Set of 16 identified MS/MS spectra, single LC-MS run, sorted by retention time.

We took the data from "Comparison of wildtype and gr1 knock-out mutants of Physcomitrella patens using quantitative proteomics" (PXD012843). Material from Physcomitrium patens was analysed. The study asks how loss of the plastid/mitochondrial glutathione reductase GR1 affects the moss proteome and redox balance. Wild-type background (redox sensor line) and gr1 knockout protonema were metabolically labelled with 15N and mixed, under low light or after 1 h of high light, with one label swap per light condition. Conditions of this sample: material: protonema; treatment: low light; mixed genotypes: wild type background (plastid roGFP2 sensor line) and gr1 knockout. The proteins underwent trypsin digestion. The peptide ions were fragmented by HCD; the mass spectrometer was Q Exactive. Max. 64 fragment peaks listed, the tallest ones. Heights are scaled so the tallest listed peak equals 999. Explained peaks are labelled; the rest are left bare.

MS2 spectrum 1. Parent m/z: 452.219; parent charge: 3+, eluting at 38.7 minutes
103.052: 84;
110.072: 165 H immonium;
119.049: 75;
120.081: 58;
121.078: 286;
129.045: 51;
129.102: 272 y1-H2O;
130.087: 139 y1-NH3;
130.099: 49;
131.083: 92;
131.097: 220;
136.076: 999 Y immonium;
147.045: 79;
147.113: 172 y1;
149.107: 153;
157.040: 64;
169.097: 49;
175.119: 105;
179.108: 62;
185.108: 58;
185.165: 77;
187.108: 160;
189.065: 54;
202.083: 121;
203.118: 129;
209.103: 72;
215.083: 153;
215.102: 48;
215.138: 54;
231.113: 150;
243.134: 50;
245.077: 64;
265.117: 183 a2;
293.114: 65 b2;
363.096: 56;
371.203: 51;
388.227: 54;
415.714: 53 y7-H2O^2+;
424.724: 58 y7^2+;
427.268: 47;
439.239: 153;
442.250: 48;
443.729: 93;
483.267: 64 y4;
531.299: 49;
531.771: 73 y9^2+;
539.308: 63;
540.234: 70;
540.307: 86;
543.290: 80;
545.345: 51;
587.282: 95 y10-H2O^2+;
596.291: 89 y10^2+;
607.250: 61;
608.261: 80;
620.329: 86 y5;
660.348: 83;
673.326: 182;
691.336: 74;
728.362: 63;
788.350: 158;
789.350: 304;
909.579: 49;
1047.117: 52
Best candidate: YEDVIDHHAQK
Confidence: near certain, 99%
Theoretical neutral mass: 1353.6313 Da

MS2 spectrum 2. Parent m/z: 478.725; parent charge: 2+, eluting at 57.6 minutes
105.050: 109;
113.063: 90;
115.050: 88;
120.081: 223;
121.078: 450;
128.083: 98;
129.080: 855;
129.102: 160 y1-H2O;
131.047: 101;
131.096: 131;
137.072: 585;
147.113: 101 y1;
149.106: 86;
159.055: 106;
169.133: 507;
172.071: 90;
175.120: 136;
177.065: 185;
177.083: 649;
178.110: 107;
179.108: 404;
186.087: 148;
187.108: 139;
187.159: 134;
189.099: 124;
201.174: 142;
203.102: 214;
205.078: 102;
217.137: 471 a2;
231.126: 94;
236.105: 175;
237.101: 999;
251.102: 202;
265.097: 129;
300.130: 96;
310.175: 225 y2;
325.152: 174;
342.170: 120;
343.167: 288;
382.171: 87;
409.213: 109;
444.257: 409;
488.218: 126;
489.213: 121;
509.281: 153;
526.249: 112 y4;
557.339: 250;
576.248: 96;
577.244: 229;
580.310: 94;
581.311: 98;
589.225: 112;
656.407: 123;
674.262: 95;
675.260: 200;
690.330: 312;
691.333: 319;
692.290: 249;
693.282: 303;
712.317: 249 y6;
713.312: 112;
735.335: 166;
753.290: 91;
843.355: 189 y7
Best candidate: IMADTDYK
Confidence: very likely, 90%
Theoretical neutral mass: 955.4321 Da
Probable second peptide in the scan: GGGQVIPTAR (2+), giving 115.050 -> b2; 172.071 -> b3; 175.120 -> y1; 300.130 -> b4; 444.257 -> y4; 557.339 -> y5; 656.407 -> y6

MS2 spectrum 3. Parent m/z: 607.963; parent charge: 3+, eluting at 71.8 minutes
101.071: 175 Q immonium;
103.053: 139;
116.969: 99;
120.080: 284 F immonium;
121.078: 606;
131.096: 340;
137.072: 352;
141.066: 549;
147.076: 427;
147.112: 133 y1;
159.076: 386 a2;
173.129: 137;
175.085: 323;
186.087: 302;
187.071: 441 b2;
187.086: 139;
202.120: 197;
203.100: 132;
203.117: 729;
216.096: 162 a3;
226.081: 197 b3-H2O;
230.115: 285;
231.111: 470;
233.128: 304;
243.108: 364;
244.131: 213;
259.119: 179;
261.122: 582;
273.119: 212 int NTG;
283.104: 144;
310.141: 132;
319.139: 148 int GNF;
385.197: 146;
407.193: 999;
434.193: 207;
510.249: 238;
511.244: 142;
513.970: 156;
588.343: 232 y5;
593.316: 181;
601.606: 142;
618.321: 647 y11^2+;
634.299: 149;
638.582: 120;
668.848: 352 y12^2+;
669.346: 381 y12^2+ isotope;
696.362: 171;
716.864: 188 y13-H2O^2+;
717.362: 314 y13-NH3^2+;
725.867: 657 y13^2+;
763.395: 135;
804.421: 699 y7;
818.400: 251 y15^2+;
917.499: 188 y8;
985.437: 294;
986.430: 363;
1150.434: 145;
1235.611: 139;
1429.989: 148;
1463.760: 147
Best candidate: ADGQNTGNFITDRPSTK
Confidence: near certain, 99%
Theoretical neutral mass: 1820.8653 Da

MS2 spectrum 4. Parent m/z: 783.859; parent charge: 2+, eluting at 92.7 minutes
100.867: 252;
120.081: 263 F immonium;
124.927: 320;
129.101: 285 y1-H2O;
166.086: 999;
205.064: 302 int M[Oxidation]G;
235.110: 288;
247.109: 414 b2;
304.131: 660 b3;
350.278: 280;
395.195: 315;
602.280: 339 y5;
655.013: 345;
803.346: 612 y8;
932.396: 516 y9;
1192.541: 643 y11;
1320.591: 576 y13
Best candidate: VM[Oxidation]GAFLEGGSPDENK
Confidence: very likely, 90%
Theoretical neutral mass: 1565.7032 Da

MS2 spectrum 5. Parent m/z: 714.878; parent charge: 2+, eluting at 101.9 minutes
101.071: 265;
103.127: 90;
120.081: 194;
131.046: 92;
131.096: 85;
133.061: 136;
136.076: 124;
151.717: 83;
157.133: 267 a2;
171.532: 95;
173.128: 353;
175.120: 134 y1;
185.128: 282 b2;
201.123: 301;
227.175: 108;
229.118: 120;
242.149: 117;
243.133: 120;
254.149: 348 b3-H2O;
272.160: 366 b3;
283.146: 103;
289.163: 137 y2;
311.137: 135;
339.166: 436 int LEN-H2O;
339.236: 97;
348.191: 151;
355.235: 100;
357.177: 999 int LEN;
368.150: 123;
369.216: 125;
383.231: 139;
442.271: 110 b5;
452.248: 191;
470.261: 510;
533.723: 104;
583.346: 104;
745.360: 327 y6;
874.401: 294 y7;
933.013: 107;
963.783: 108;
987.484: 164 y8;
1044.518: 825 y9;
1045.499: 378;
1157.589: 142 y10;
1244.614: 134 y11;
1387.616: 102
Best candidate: LASIGLENNEVNR
Confidence: near certain, 99%
Theoretical neutral mass: 1427.7369 Da

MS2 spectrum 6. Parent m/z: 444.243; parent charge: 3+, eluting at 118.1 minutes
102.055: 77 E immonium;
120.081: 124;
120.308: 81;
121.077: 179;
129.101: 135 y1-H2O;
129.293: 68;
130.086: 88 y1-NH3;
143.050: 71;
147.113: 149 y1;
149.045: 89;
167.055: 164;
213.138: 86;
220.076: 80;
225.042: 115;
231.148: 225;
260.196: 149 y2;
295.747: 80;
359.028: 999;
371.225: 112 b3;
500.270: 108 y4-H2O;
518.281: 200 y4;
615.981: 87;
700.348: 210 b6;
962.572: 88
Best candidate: KELVDDIEELK
Confidence: near certain, 99%
Theoretical neutral mass: 1329.7028 Da

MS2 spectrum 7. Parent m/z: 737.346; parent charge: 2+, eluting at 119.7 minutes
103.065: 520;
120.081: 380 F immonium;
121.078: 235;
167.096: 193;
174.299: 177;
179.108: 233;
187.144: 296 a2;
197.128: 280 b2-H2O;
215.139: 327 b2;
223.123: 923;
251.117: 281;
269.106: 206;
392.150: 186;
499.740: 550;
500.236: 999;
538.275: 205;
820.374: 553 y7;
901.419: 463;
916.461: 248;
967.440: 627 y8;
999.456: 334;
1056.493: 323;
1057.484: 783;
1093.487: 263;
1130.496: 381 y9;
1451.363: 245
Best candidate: LTEYFEDVSNTR
Confidence: very likely, 90%
Theoretical neutral mass: 1472.6783 Da

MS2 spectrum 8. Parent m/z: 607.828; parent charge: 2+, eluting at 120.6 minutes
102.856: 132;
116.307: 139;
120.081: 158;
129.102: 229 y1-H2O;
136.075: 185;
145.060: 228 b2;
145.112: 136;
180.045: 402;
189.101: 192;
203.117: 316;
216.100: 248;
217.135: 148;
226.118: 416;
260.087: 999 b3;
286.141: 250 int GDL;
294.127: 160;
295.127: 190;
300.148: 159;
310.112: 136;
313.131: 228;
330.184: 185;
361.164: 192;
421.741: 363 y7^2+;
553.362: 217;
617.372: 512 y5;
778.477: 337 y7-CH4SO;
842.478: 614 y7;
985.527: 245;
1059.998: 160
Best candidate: SGDLPQPIM[Oxidation]LK
Confidence: very likely, 90%
Theoretical neutral mass: 1213.6377 Da

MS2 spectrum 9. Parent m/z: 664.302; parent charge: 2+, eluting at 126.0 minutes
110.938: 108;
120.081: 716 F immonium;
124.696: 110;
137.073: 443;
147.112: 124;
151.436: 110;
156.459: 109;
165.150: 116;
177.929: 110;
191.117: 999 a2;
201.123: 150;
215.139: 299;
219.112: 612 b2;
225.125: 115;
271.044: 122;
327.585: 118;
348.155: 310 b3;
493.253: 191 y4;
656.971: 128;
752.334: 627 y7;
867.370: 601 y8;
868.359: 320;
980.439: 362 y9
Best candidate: AFELDGSDFNGR
Confidence: very likely, 90%
Theoretical neutral mass: 1326.5840 Da

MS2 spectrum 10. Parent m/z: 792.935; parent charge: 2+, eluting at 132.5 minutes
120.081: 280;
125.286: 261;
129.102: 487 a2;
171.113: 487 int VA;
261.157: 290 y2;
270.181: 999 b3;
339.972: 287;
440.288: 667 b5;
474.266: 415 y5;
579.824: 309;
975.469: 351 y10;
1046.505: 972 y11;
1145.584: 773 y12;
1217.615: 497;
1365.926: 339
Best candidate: GVIVAVASADDIAAANK
Confidence: very likely, 90%
Theoretical neutral mass: 1583.8519 Da

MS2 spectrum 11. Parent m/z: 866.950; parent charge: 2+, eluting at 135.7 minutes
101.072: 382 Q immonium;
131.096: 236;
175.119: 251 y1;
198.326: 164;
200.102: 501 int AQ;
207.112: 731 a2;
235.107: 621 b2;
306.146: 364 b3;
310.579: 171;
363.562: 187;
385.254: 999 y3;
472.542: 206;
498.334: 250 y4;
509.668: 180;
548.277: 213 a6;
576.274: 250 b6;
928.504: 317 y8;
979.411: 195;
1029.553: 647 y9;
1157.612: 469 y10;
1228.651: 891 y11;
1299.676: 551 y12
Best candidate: SFAQAAQTETEALPLR
Confidence: near certain, 99%
Theoretical neutral mass: 1731.8792 Da

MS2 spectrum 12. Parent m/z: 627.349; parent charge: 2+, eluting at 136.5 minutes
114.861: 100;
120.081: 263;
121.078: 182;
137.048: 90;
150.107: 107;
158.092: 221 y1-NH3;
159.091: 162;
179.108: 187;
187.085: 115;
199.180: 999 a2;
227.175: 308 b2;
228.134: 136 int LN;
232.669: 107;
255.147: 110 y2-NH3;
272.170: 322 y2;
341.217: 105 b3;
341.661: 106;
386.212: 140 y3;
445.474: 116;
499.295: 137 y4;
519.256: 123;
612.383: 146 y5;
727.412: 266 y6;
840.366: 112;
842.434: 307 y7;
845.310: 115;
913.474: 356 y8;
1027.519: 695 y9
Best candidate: LLNADDLINPR
Confidence: near certain, 99%
Theoretical neutral mass: 1252.6776 Da

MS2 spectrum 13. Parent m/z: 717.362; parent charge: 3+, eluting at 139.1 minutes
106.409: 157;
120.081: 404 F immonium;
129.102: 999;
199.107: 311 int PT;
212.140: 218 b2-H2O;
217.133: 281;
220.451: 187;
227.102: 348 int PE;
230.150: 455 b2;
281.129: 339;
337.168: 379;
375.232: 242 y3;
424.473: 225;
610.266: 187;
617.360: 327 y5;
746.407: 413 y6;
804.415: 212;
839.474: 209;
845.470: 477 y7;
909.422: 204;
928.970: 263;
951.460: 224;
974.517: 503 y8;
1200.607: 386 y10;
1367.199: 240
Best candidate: TKPTVEFM[Oxidation]PEEVEELTVR
Confidence: very likely, 90%
Theoretical neutral mass: 2149.0613 Da

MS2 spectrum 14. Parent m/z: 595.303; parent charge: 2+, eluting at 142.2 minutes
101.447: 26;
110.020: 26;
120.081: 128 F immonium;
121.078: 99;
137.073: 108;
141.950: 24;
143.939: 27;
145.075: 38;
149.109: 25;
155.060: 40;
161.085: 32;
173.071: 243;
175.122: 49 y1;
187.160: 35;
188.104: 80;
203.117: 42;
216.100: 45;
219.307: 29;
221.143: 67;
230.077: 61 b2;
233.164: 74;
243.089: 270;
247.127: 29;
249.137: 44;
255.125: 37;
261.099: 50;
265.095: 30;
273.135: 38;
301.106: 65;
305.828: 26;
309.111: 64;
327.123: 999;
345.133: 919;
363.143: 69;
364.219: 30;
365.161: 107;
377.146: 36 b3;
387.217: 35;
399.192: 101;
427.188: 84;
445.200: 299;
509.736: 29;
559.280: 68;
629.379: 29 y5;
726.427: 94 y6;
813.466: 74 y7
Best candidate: NDFSPPPIFR
Confidence: very likely, 90%
Theoretical neutral mass: 1188.5928 Da

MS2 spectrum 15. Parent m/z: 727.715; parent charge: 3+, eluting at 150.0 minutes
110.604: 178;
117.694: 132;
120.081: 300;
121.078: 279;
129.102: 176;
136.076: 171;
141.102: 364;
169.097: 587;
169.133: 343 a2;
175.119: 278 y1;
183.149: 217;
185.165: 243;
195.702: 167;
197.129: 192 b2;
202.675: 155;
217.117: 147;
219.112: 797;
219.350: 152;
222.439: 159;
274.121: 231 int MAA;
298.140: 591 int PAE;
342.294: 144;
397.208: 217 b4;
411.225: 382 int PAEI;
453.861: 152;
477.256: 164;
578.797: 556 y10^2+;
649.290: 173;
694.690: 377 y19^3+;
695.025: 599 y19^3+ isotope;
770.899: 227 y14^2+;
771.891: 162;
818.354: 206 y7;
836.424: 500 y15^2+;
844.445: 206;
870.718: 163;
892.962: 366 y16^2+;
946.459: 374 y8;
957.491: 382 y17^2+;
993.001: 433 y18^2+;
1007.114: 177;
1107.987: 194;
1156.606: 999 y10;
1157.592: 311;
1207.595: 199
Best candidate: VPAEIMAALEPIKDNDEAVR
Confidence: very likely, 90%
Theoretical neutral mass: 2180.1147 Da

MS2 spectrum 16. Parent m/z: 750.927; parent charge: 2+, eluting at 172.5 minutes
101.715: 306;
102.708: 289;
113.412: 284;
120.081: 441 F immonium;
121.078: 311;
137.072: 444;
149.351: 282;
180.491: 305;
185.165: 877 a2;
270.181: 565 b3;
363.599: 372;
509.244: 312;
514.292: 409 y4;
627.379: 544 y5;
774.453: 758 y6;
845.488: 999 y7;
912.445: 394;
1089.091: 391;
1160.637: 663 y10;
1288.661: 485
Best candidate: VLGADSLAFLPLER
Confidence: very likely, 90%
Theoretical neutral mass: 1499.8348 Da